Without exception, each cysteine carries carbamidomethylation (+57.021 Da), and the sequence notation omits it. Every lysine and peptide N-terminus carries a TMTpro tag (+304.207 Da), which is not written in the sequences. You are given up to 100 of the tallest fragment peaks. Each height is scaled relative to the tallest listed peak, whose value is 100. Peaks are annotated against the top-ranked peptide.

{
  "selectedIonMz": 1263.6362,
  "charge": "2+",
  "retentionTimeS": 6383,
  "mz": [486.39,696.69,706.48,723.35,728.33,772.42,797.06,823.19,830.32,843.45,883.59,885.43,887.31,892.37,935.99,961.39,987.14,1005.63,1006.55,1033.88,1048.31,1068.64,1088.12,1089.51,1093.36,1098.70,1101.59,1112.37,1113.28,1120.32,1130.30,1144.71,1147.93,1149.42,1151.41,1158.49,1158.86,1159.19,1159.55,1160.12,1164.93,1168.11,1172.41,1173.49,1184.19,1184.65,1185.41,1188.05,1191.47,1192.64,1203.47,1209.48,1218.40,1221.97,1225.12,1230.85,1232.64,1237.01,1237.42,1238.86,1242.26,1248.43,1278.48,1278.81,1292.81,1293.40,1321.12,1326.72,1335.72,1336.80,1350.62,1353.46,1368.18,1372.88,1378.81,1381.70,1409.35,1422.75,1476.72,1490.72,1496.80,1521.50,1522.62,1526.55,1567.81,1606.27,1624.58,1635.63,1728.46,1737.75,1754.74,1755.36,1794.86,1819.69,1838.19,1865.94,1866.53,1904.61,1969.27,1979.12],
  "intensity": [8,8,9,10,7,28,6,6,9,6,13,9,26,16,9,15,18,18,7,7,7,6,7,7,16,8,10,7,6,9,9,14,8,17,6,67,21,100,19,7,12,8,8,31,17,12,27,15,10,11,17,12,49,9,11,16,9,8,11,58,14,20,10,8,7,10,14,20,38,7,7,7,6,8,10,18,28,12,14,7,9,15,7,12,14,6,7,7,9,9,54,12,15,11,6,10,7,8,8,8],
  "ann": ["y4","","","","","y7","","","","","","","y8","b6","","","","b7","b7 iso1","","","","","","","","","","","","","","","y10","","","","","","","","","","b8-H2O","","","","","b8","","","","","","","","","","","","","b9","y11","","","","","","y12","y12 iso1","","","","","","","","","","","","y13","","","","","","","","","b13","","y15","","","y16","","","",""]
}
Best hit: IGGEACLWGEYVDATNLTPR [near certain]
Modified residues: only the fixed ones | Elemental formula: C105[13C]7H173N27[15N]2O35S | Precursor mass error: +1.3 ppm | Cleavages seen: 10 of 19 | Termini: one end was not made by the enzyme

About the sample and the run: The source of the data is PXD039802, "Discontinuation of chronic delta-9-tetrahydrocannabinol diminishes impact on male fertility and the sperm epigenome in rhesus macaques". Sample origin: Macaca mulatta. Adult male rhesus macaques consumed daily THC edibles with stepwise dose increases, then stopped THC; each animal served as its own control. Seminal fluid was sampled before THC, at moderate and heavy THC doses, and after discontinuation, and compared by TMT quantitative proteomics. Experimental condition: run type: fraction series; material: seminal fluid; mixed conditions: pre-THC, moderate THC, heavy THC and post-discontinuation samples plus pooled reference. Digestion enzyme: trypsin. Analysis was carried out on Orbitrap Fusion. Fragment m/z values are accurate only to about 0.5.